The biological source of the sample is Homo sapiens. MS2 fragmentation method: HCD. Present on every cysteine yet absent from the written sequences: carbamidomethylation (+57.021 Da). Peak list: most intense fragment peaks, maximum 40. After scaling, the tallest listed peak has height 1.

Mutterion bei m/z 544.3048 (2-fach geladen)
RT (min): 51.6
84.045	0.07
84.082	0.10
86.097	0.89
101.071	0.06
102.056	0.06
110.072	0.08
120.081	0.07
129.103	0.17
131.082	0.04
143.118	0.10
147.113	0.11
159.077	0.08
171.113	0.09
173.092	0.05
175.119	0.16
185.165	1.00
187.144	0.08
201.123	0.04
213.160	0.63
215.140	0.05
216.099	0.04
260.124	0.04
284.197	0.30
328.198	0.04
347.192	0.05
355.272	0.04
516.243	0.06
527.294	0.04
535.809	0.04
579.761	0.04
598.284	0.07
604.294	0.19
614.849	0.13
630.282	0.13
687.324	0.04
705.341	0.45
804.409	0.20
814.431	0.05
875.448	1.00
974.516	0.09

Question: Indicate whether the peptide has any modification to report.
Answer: Yes, the peptide carries deamidation on Q10.

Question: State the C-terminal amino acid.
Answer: Lysine, written K.

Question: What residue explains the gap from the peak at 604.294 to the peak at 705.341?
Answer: Observed difference: 101.047. Matching residue: threonine (T). Residue mass: 101.048.

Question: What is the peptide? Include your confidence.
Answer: IVAVTGAEAQ[Deamidated]K (very high, 99%)

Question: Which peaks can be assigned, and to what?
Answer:
| m/z | ion |
|---|---|
| 185.165 | a2 |
| 875.448 | y9 |
| 86.097 | imm(L/I) |
| 213.160 | b2 |
| 705.341 | y7 |
| 284.197 | b3 |
| 804.409 | y8 |
| 604.294 | y6 |
| 129.103 | y1-H2O |
| 147.113 | y1 |
| 143.118 | internal VA-CO |
| 84.082 | imm(K-NH3) |
| 171.113 | internal VA |
| 974.516 | y10 |
| 159.077 | internal TG |
| 84.045 | imm(E-H2O) |
| 102.056 | imm(E) |
| 347.192 | y3 |
| 687.324 | y7-H2O |
| 131.082 | internal TG-CO |
| 201.123 | internal VT |

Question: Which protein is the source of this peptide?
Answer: Alanine--tRNA ligase, cytoplasmic (AARS1, P49588), residues 752 to 762.